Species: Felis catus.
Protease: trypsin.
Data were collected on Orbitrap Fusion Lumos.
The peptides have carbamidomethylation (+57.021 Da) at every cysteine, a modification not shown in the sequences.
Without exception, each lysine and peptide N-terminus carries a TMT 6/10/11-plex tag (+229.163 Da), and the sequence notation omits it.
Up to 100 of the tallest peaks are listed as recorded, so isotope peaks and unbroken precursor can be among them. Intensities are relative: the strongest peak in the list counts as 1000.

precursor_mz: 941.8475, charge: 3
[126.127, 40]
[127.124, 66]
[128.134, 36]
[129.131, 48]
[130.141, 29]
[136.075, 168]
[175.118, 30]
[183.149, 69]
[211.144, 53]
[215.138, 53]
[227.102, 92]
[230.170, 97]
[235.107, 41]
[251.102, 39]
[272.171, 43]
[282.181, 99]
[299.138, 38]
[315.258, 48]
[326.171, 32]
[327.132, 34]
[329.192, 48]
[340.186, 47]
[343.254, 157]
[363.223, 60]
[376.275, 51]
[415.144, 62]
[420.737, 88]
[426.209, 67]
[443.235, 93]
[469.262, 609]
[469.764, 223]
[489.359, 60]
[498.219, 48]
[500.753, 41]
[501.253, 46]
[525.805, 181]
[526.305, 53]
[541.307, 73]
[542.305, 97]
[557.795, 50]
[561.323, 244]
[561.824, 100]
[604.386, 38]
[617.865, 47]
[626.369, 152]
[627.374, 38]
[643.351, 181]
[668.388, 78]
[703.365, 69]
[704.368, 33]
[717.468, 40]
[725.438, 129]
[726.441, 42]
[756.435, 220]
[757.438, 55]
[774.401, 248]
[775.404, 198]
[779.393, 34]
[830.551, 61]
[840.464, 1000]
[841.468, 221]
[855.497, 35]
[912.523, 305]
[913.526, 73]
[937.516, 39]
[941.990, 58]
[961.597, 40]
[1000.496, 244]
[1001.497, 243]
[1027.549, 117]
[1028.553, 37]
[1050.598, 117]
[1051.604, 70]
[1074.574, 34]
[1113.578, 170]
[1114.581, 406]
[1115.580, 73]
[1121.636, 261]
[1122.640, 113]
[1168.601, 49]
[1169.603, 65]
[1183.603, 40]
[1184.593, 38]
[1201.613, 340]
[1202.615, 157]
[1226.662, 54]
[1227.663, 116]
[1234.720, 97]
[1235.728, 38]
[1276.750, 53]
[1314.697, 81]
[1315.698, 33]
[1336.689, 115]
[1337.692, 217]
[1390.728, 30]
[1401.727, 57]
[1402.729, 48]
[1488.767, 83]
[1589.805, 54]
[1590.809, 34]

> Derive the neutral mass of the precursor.
Result 2822.521 Da; calc: (m/z − 1.00728) × 3.

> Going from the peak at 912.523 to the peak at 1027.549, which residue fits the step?
The spacing comes out at 115.026. That corresponds to aspartate (D), residue mass 115.027.

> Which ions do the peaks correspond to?
175.118 = y1 +R; 272.171 = y2 +P; 329.192 = y3 +G; 443.235 = y4 +N; 542.305 = y5 +V; 643.351 = y6 +T; 756.435 = y7 +L; 855.497 = y8 +V; 912.523 = y9 +G; 1027.549 = y10 +D; 1114.581 = y11 +S; 557.795 = y11^2; 1201.613 = y12 +S; 1314.697 = y13 +L; 1401.727 = y14 +S; 1488.767 = y15 +S; 1589.805 = y16 +T; 343.254 = b1 +I; 626.369 = b4 +PAD; 725.438 = b5 +V; 840.464 = b6 +D; 937.516 = b7 +P; 1050.598 = b8 +L; 1121.636 = b9 +A; 1234.720 = b10 +I; 426.209 = y4-NH3; 1183.603 = y12-H2O; 315.258 = a1; 183.149 = int(PL-CO); 211.144 = int(PL); 215.138 = int(IT); 282.181 = int(PLA); 326.171 = int(DPL); 498.219 = int(PADVD); 230.170 = tag ion; 126.127 = reporter ion; 127.124 = reporter ion; 128.134 = reporter ion; 129.131 = reporter ion; 130.141 = reporter ion; 627.374 = b4 13C; 726.441 = b5 13C; 757.438 = y7 13C; 841.468 = b6 13C; 913.526 = y9 13C; 1028.553 = y10 13C; 1051.604 = b8 13C; 1115.580 = y11 13C; 1122.640 = b9 13C; 1202.615 = y12 13C; 1235.728 = b10 13C; 1315.698 = y13 13C; 1402.729 = y14 13C; 1590.809 = y16 13C

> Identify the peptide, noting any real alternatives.
* IPADVDPLAITSSLSSDGVLTVNGPR: very high

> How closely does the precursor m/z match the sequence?
The theoretical m/z is 941.8482, which gives an error of -0.8 ppm.